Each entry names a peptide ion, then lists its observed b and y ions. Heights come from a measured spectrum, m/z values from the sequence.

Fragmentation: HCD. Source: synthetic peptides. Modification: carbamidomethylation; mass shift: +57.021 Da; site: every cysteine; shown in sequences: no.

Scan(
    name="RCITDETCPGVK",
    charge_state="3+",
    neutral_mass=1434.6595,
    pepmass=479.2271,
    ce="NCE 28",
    mz=np.array([147.113,200.631,215.615,246.181,266.139,280.647,303.203,317.139,331.171,388.174,400.255,430.223,438.698,531.271,560.286,646.298,661.334,775.340,790.376,876.388,905.403,1006.451,1036.419]),
    height=np.array([0.14,0.05,0.02,0.04,0.33,0.09,0.07,0.18,0.11,0.02,1.00,0.61,0.07,0.39,0.51,0.77,0.66,0.32,0.21,0.08,0.24,0.01,0.03]),
    assignment=["y1","y4^2","b3^2","y2","b4^2","y5^2","y3","b2","y6^2","b6^2","y4","b3","b7^2","b4","y5","b5","y6","b6","y7","b7","y8","y9","b8"]
)

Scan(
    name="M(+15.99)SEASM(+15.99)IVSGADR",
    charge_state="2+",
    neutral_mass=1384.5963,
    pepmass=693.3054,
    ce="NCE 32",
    mz=np.array([175.119,235.075,290.146,361.183,364.117,418.204,432.716,435.154,505.237,522.186,576.272,604.305,669.222,717.389,782.306,864.424,951.456,1022.494,1151.536,1238.568]),
    height=np.array([0.37,0.92,0.09,0.05,0.54,0.30,0.02,0.15,1.00,0.05,0.02,0.91,0.07,0.57,0.06,0.25,0.51,0.44,0.17,0.10]),
    assignment=["y1","b2","y2","y3","b3","y4","y8^2","b4","y5","b5","y11^2","y6","b6","y7","b7","y8","y9","y10","y11","y12"]
)

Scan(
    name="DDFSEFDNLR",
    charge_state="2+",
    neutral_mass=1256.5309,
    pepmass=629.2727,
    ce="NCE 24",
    mz=np.array([175.119,231.061,288.203,378.130,397.196,402.246,440.712,465.162,514.246,517.273,571.759,594.204,664.341,741.273,793.384,856.300,880.416,970.342,1027.484,1083.427]),
    height=np.array([0.05,0.25,0.04,0.24,0.01,0.09,0.02,0.13,0.33,0.25,0.01,0.05,0.72,0.03,0.56,0.01,1.00,0.01,0.18,0.01]),
    assignment=["y1","b2","y2","b3","y6^2","y3","y7^2","b4","y8^2","y4","y9^2","b5","y5","b6","y6","b7","y7","b8","y8","b9"]
)

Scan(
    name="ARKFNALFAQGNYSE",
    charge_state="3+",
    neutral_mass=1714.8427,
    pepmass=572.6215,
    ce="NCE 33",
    mz=np.array([148.060,228.146,235.092,309.180,344.698,356.240,398.156,401.240,474.774,503.309,510.293,569.220,574.322,602.833,617.352,659.854,688.389,741.386,784.902,801.473,948.541,1019.578,1147.637,1204.659,1318.702]),
    height=np.array([0.87,0.05,1.00,0.01,0.05,0.03,0.06,0.11,0.16,0.03,0.21,0.01,0.17,0.10,0.05,0.38,0.09,0.09,0.01,0.15,0.11,0.09,0.03,0.02,0.04]),
    assignment=["y1","b2","y2","b5^2","b6^2","b3","y3","b7^2","b8^2","b4","b9^2","y5","b10^2","b11^2","b5","b12^2","b6","b13^2","b14^2","b7","b8","b9","b10","b11","b12"]
)

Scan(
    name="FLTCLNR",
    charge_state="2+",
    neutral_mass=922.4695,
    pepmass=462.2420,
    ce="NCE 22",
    mz=np.array([175.119,261.160,281.642,289.162,332.166,362.207,388.708,402.246,522.238,562.277,635.322,663.324,749.365,776.408]),
    height=np.array([0.01,0.30,0.01,0.03,0.14,0.05,0.05,0.05,0.01,0.15,0.01,1.00,0.01,0.08]),
    assignment=["y1","b2","y4^2","y2","y5^2","b3","y6^2","y3","b4","y4","b5","y5","b6","y6"]
)

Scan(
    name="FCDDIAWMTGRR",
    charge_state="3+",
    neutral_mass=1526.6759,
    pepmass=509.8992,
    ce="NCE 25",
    mz=np.array([175.119,308.106,310.668,388.242,403.708,423.133,439.227,489.289,495.769,538.160,553.282,610.796,620.330,690.811,722.281,877.446,908.361]),
    height=np.array([0.02,0.11,0.01,0.01,0.02,0.01,0.04,0.01,0.11,0.01,0.13,1.00,0.01,0.76,0.01,0.01,0.01]),
    assignment=["y1","b2","y5^2","y3","y6^2","b3","y7^2","y4","y8^2","b4","y9^2","y10^2","y5","y11^2","b6","y7","b7"]
)

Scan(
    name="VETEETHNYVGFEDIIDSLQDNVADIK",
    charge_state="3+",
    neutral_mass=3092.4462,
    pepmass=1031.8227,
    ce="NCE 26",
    mz=np.array([147.113,229.118,260.197,375.224,446.261,659.372,774.399,825.850,826.358,882.392,902.458,1015.542,1102.574,1103.464,1202.532,1217.601,1259.554,1330.685,1406.622,1535.665,1650.692]),
    height=np.array([0.32,0.10,0.14,0.14,0.13,0.11,0.44,0.69,0.34,0.34,0.57,0.42,0.42,0.30,0.61,1.00,0.13,0.48,0.14,0.11,0.12]),
    assignment=["y1","b2","y2","y3","y4","y6","y7","b14^2","b7","b15^2","y8","y9","y10","b9","b10","y11","b11","y12","b12","b13","b14"]
)

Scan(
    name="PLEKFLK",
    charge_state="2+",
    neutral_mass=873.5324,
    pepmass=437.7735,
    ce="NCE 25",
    mz=np.array([147.113,211.144,260.197,308.179,340.187,364.721,389.247,407.265,468.282,535.360,615.350,664.403,728.434,777.487]),
    height=np.array([0.24,0.29,0.07,0.01,0.12,0.04,0.10,0.13,0.10,0.15,0.12,1.00,0.28,0.87]),
    assignment=["y1","b2","y2","b5^2","b3","b6^2","y6^2","y3","b4","y4","b5","y5","b6","y6"]
)

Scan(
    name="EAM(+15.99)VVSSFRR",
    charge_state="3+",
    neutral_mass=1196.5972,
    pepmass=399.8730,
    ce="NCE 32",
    mz=np.array([175.119,201.087,239.648,283.164,326.680,348.122,376.214,425.748,499.266,534.785,565.320,652.353,751.421]),
    height=np.array([0.55,0.03,0.02,0.05,0.61,0.01,1.00,0.81,0.10,0.04,0.03,0.13,0.02]),
    assignment=["y1","b2","y3^2","y4^2","y5^2","b3","y6^2","y7^2","y8^2","y9^2","y4","y5","y6"]
)

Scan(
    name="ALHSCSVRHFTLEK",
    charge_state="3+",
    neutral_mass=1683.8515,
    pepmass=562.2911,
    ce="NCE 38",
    mz=np.array([147.113,185.128,276.155,322.187,389.239,409.219,456.229,490.287,524.759,598.293,637.356,638.827,648.817,682.343,705.359,750.872,769.880,774.414,911.452,1116.616,1276.647,1363.679]),
    height=np.array([1.00,0.19,0.32,0.40,0.17,0.06,0.18,0.20,0.24,0.15,0.11,0.10,0.22,0.90,0.11,0.48,0.06,0.09,0.06,0.06,0.13,0.11]),
    assignment=["y1","b2","y2","b3","y3","b4","b8^2","y4","b9^2","b10^2","y5","y10^2","b11^2","y11^2","b12^2","y12^2","b13^2","y6","b8","y9","y10","y11"]
)

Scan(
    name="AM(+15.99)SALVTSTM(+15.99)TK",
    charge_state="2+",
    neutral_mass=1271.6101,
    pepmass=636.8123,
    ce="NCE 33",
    mz=np.array([147.113,219.080,248.160,306.112,377.149,395.196,490.233,496.244,583.276,589.301,601.294,684.323,690.349,783.392,896.476,967.513,1054.545]),
    height=np.array([0.05,0.72,0.11,0.53,0.30,0.21,0.15,0.20,0.36,0.03,0.01,1.00,0.01,0.81,0.54,0.23,0.71]),
    assignment=["y1","b2","y2","b3","b4","y3","b5","y4","y5","b6","y11^2","y6","b7","y7","y8","y9","y10"]
)

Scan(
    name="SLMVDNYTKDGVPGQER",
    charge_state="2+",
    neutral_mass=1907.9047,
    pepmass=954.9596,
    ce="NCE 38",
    mz=np.array([175.119,201.123,332.164,489.242,586.294,742.384,857.411,985.506,1086.554,1249.617,1363.660]),
    height=np.array([0.30,0.59,0.29,0.10,0.94,1.00,0.36,0.29,0.34,0.13,0.07]),
    assignment=["y1","b2","b3","y4","y5","y7","y8","y9","y10","y11","y12"]
)

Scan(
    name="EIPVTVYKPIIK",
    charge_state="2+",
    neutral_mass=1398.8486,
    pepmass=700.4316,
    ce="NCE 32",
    mz=np.array([147.113,243.134,260.197,340.187,373.281,381.250,430.784,439.255,470.334,481.308,530.842,540.303,579.368,598.429,635.910,639.371,761.492,860.560,961.608,1060.677,1157.729]),
    height=np.array([0.17,0.13,0.12,0.04,0.01,0.01,0.02,0.01,0.42,0.26,0.08,0.01,1.00,0.11,0.02,0.01,0.25,0.14,0.44,0.07,0.18]),
    assignment=["y1","b2","y2","b3","y3","y6^2","y7^2","b4","y4","y8^2","y9^2","b5","y10^2","y5","y11^2","b6","y6","y7","y8","y9","y10"]
)